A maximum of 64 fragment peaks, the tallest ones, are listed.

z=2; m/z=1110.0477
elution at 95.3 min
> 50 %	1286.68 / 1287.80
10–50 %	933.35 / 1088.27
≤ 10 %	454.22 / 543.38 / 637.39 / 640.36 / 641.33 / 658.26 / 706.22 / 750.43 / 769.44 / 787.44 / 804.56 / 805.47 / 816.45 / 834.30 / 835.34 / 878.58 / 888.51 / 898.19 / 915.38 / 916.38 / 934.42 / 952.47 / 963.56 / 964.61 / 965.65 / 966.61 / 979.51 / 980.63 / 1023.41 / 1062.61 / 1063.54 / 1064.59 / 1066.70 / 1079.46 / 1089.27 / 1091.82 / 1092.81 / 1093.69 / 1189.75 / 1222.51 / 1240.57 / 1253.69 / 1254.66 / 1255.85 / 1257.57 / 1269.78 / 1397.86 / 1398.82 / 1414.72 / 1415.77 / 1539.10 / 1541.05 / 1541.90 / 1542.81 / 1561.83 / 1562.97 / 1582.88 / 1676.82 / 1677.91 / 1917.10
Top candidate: WEGAVDFQPPITQLGNYAGR, probability 0.99
Modified residues: none; Calculated monoisotopic mass: 2218.0807 Da; Error: +0.1 ppm; Protein: Transketolase 2 (TKL2, P33315); Protein positions: 391-410; Organism: Saccharomyces cerevisiae; Precursor neutral mass: 2218.081 Da; Residues the ladder does not order: W1-V5, G15-R20
Fragment matches: [(637.39, "y6"), (640.36, "b6-H2O"), (658.26, "b6"), (750.43, "y7"), (878.58, "y8"), (915.38, "b8-H2O"), (933.35, "b8"), (934.42, "b8 13C"), (979.51, "y9"), (980.63, "y9 13C"), (1092.81, "y10"), (1093.69, "y10 13C"), (1189.75, "y11"), (1240.57, "b11"), (1286.68, "y12"), (1287.80, "y12 13C"), (1397.86, "y13-NH3"), (1398.82, "y13-NH3 13C"), (1414.72, "y13"), (1415.77, "y13 13C"), (1561.83, "y14"), (1562.97, "y14 13C"), (1582.88, "b14"), (1676.82, "y15"), (1677.91, "y15 13C")]

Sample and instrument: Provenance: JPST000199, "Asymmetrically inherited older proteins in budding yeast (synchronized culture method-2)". organism=Saccharomyces cerevisiae. Conditions of this sample: run type: fraction series; material: daughter cells; time: one synchronized cell cycle from virgin G1 cells; fraction: 3. The protease used was trypsin. Instrument for these spectra: LTQ Orbitrap. MS2 resolution: low (0.5 m/z tolerance).